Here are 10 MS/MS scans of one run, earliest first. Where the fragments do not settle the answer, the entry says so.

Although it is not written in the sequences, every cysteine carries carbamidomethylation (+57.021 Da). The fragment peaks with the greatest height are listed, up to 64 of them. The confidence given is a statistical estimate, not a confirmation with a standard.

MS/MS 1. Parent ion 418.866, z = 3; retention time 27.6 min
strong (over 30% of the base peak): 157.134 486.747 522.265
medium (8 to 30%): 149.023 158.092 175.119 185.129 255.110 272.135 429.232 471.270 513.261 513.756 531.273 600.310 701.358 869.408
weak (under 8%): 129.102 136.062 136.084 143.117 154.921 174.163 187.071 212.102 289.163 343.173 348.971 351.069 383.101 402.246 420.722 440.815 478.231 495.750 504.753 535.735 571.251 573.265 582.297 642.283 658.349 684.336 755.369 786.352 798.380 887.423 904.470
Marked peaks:
a2 157.134
y1-NH3 158.092
y1 175.119
b2 185.129
int AD 187.071
y2-NH3 272.135
y2 289.163
int ADR 343.173
y3 402.246
y7-H3PO4(2+) 429.232
y4-H3PO4 471.270
y8-H3PO4(2+) 486.747
y9-H3PO4(2+) 522.265
y8(2+) 535.735
y9(2+) 571.251
y5-H3PO4 600.310
y6-H3PO4 701.358
b7-H3PO4 755.369
Sequence: LADRTES(ph)LNR (fairly high, 85%); or LADRT(ph)ESLNR (very low, 15%)
The site of the modification is ambiguous.

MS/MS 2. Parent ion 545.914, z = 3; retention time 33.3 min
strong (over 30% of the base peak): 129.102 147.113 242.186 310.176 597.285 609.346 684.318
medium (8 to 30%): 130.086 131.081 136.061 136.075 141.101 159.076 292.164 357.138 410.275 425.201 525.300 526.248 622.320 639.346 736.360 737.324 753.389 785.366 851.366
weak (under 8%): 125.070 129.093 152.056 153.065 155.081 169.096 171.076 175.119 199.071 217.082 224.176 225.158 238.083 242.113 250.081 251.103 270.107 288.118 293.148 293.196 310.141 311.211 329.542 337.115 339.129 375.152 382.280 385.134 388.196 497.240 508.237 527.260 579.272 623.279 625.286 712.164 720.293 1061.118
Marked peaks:
y1-H2O 129.102
y1-NH3 130.086
int SA-CO 131.081
immonium Y 136.075
y1 147.113
int SA 159.076
int TD-H2O 199.071
int TD 217.082
b2-H2O 224.176
b2-NH3 225.158
b2 242.186
int ATD-H2O 270.107
int ATD 288.118
y2-H2O 292.164
y2-NH3 293.148
y2 310.176
b3-H3PO4 311.211
int SATD 375.152
b4-H3PO4 410.275
y3 425.201
y4-H2O 508.237
b5-H3PO4 525.300
y4 526.248
y5-H2O 579.272
y5 597.285
b5 623.279
b6-H3PO4 639.346
y6 684.318
b6-NH3 720.293
b6 737.324
b7-H3PO4 753.389
y7 785.366
b7 851.366
Sequence: KLS(ph)VDNNTSATDYK (high, 99%)

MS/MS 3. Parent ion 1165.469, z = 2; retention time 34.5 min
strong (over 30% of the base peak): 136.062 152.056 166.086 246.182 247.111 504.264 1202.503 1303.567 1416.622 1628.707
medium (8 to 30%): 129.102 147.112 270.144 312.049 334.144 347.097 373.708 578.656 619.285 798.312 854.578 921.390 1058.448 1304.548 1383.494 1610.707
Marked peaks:
y1-H2O 129.102
y1 147.112
y2 246.182
b2 247.111
b3-CH4SO 270.144
b3 334.144
y4 504.264
y5 619.285
y8 921.390
y9 1058.448
y11 1202.503
y12 1303.567
y13 1416.622
y15-H2O 1610.707
y15 1628.707
Sequence: VM(ox)SS(ph)SNPDLTGSHCAADEEVK (low, 45%); or VM(ox)SSS(ph)NPDLTGSHCAADEEVK (low, 40%); or VM(ox)S(ph)SSNPDLTGSHCAADEEVK (very low, 10%)
The site of the modification is ambiguous.

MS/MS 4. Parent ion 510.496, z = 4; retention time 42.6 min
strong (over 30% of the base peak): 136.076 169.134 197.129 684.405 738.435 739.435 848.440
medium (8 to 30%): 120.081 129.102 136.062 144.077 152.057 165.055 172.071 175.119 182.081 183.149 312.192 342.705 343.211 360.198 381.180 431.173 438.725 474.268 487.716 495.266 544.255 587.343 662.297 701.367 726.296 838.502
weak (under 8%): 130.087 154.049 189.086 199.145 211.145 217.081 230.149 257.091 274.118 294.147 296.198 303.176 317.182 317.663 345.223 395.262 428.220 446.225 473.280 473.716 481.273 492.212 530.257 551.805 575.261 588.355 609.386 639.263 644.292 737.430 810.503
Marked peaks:
y1-H2O 129.102
y1-NH3 130.087
y2-CH4SO 230.149
y2 294.147
y3-CH4SO 317.182
b5-H3PO4(2+) 317.663
y3 381.180
b6(2+) 431.173
b7-H3PO4(2+) 438.725
y4-CH4SO 446.225
b7(2+) 487.716
y4-H2O 492.212
b8-H3PO4(2+) 495.266
b8(2+) 544.255
b9-H3PO4(2+) 551.805
y5 639.263
y6-CH4SO 662.297
y6 726.296
Sequence: RRDS(ph)HELLLLSEESM(ox)K (fairly high, 90%)

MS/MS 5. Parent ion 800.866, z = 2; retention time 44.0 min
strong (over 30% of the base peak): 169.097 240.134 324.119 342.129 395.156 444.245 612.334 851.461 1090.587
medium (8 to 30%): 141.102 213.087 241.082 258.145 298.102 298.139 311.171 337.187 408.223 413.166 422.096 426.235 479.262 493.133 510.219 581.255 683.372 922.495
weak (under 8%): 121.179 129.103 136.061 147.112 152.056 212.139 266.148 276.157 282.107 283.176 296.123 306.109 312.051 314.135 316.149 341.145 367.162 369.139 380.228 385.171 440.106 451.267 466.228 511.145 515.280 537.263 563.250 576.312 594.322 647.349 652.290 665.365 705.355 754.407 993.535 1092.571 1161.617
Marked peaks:
y1-H2O 129.103
int AP-CO 141.102
y1 147.112
int AP 169.097
int APA 240.134
b2-H3PO4 241.082
y2-H2O 258.145
int PAP 266.148
y2 276.157
int PAE 298.139
int APAA 311.171
int PAAP 337.187
b3-H3PO4 342.129
int PAAPA 408.223
b4-H3PO4 413.166
b3-H2O 422.096
y9(2+) 426.235
b3 440.106
y4 444.245
int PAPAE 466.228
int PAAPAA 479.262
b4-H2O 493.133
b5-H3PO4 510.219
b4 511.145
y5 515.280
b6-H3PO4 581.255
y6-H2O 594.322
y6 612.334
b7-H3PO4 652.290
y7-H2O 665.365
y7 683.372
y8 754.407
y9 851.461
y10 922.495
y11 993.535
y12 1090.587
y13 1161.617
Sequence: (ac)-S(ph)ETAPAAPAAPAPAEK (fairly high, 95%)

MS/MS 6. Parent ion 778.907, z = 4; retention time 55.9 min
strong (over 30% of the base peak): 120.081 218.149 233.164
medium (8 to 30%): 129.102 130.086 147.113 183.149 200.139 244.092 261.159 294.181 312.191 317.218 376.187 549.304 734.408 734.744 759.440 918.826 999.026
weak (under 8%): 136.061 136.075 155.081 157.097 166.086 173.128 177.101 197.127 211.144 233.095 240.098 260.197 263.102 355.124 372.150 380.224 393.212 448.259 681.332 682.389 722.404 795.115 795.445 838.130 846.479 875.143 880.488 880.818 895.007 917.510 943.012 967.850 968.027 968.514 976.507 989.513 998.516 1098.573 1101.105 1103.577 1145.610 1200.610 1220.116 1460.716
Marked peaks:
immonium F 120.081
y1-H2O 129.102
y1-NH3 130.086
y1 147.113
int PG 155.081
int PI-CO 183.149
int VP 197.127
y2-H2O 200.139
int PI 211.144
y2 218.149
int TM 233.095
a2 233.164
int DQ 244.092
b2 261.159
int FD 263.102
int PIT-H2O 294.181
int PIT 312.191
y3 317.218
int DQQ 372.150
b3 376.187
y7(2+) 380.224
y4 448.259
y5 549.304
y21(3+) 734.408
y21(3+)+i 734.744
y7 759.440
y8 846.479
y17-H2O(2+) 880.488
y9 917.510
b27(3+) 989.513
y21(2+) 1101.105
y11 1103.577
y12 1200.610
Sequence: LFDQQLS(ph)PGLRPRPQVPGEASPITMVAK (fairly high, 90%)

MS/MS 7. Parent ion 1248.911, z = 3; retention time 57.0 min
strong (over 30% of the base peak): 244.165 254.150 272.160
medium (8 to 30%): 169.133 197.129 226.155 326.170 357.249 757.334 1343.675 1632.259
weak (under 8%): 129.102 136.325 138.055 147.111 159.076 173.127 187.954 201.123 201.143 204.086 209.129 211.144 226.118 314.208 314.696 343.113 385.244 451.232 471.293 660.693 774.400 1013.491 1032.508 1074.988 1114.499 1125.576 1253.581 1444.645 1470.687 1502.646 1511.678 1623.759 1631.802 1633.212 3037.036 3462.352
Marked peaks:
y1-H2O 129.102
y1 147.111
b2 159.076
int PV-CO 169.133
int SL-CO 173.127
int PV 197.129
int SL 201.123
int LP 211.144
y2-H2O 226.155
y2 244.165
b3-H2O 254.150
b3 272.160
int SLL 314.208
int PVE 326.170
y3 357.249
b4 385.244
y4 471.293
y7 774.400
y9-H2O 1013.491
y23-H3PO4(2+) 1253.581
y12 1343.675
Sequence: ASLLPVETSQDLEDKMEGSFGS(ph)PSKQESSENLPK (medium, 65%); or ASLLPVETSQDLEDKMEGS(ph)FGSPSKQESSENLPK (very low, 15%)
The site of the modification is ambiguous.

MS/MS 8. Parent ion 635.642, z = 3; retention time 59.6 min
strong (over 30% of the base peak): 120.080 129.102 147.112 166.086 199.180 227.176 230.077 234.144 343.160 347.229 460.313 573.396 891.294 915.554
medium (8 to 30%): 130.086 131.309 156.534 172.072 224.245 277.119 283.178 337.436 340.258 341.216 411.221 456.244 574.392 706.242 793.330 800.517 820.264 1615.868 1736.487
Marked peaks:
y1-H2O 129.102
y1-NH3 130.086
y1 147.112
int LL-CO 199.180
int LL 227.176
int DN 230.077
y2 234.144
int LLL 340.258
int NLL 341.216
int DNL 343.160
y3 347.229
int DNLL 456.244
y4 460.313
y5 573.396
b8-H3PO4 793.330
y7 800.517
b7 820.264
b8 891.294
y8 915.554
Sequence: SNHS(ph)AQDAVDNLLLLSK (medium, 70%); or S(ph)NHSAQDAVDNLLLLSK (very low, 30%)
The site of the modification is ambiguous.

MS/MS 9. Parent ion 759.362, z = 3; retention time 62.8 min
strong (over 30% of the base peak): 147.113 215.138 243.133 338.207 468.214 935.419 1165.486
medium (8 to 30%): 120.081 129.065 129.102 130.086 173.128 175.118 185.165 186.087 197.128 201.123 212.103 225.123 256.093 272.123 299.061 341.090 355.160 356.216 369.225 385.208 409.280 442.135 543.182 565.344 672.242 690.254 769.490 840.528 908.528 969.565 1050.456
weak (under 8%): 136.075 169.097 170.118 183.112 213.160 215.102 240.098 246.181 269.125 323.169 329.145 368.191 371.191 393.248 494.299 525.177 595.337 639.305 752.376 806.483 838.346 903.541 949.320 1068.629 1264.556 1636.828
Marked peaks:
immonium F 120.081
y1-H2O 129.102
y1-NH3 130.086
immonium Y 136.075
y1 147.113
int TV-CO 173.128
int TV-H2O 183.112
int LV-CO 185.165
int GQ 186.087
y3(2+) 197.128
int TV 201.123
int LV 213.160
int DV 215.102
a2 215.138
b2-H2O 225.123
b2 243.133
y2 246.181
int VGD 272.123
int GDVG 329.145
b3-H2O 338.207
int PY(ph) 341.090
b3 356.216
int VGDV 371.191
int LVGD 385.208
y3 393.248
int PY(ph)T 442.135
y7(2+) 468.214
y4 494.299
int PY(ph)TT 543.182
y5 595.337
int PY(ph)TTF 690.254
y7 935.419
y8 1050.456
y9 1165.486
y10 1264.556
Sequence: EILVGDVGQTVDDPY(ph)TTFVK (high, 99%)

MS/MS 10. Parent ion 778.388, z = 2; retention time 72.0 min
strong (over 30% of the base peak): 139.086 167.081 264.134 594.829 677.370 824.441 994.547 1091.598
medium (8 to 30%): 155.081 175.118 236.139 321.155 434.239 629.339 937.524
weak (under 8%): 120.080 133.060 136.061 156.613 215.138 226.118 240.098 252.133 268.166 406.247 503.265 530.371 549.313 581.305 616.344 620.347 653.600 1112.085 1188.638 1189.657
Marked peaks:
immonium F 120.080
int PG 155.081
y1 175.118
int PPG 252.133
int PGL 268.166
y4 549.313
y11(2+) 594.829
y5 620.347
y12-H3PO4(2+) 629.339
y6 677.370
y7 824.441
y8 937.524
y9 994.547
y10 1091.598
y11 1188.638
Sequence: LSS(ph)PPGLFGAFNIR (fairly high, 95%)

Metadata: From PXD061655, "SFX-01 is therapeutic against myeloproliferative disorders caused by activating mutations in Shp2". Source organism: Mus musculus. CD11b+ bone marrow cells lysed in 8 M urea with phosphatase inhibitors; 110 µg protein trypsin-digested; desalting and TiO2 phosphopeptide enrichment on AssayMAP Bravo; nanoLC (60 min gradient) on Q Exactive Plus, data-dependent top15. Conditions of this sample: material: CD11b+ myeloid bone marrow cells; genotype: Ptpn11 D61G heterozygous; time: 2 h; medium: serum-free medium; extract: TiO2-enriched phosphopeptides. Digestion enzyme: trypsin.